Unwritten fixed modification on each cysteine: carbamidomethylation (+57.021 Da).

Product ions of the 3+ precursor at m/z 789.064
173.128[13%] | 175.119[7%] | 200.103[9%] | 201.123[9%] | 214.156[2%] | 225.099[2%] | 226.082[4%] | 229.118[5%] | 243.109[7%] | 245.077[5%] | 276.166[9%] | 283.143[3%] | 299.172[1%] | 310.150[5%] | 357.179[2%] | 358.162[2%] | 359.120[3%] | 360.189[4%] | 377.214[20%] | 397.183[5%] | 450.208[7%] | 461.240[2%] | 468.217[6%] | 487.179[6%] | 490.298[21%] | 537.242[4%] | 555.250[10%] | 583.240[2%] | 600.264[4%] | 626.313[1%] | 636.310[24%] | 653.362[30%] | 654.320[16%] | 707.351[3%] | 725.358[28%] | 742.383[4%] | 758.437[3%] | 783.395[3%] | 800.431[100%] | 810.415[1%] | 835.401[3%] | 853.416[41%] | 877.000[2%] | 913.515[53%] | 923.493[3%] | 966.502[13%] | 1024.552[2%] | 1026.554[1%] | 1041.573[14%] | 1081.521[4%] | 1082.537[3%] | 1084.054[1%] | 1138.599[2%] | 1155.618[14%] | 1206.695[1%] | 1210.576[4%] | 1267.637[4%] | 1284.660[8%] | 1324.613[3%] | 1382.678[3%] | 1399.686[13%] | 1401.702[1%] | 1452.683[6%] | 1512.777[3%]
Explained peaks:
- y1 +R, 175.12
- y2 +T, 276.17
- y3 +T, 377.21
- y4 +L, 490.30
- y5 +Y, 653.36
- y6 +F, 800.43
- y7 +I, 913.52
- y8 +Q, 1041.57
- y9 +N, 1155.62
- y10 +E, 1284.66
- y11 +D, 1399.69
- y12 +I, 1512.78
- b3 +ATH, 310.15
- b4 +S, 397.18
- b5 +A, 468.22
- b6 +S, 555.25
- b7 +V, 654.32
- b8 +A, 725.36
- b9 +Q, 853.42
- b10 +I, 966.50
- b11 +D, 1081.52
- b12 +E, 1210.58
- b13 +N, 1324.61
- b14 +Q, 1452.68
- y3-NH3, 360.19
- y8-NH3, 1024.55
- y9-NH3, 1138.60
- y10-NH3, 1267.64
- b5-H2O, 450.21
- b6-H2O, 537.24
- b7-H2O, 636.31
- b8-H2O, 707.35
- b9-H2O, 835.40
- internal AQ, 200.10
- internal ID-CO, 201.12
- internal HS, 225.10
- internal ID, 229.12
- internal NQ, 243.11
- internal DE, 245.08
- internal VAQ, 299.17
- internal QID, 357.18
- internal IDE, 358.16
- internal DEN, 359.12
- internal DENQ, 487.18
Possible sequences:
1. ATHSASVAQIDENQIFYLTTR (near certain, 99%)
Molecular formula: C103H161N29O35
Calculated mass: 2364.1710 Da
Bonds covered: 18 of 20
Precursor neutral mass: 2364.170 Da

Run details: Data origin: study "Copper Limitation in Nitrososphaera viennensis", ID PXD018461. Sample organism: Nitrososphaera viennensis EN76. The sample: strain: EN76; material: cells; treatment: copper limitation (TETA chelator); time: 13 days; extract: TRIzol protein extract. For digestion, trypsin was used. Source instrument: Q Exactive Plus. Fragment m/z values are singly charged equivalents where a charge could be assigned, and as recorded otherwise.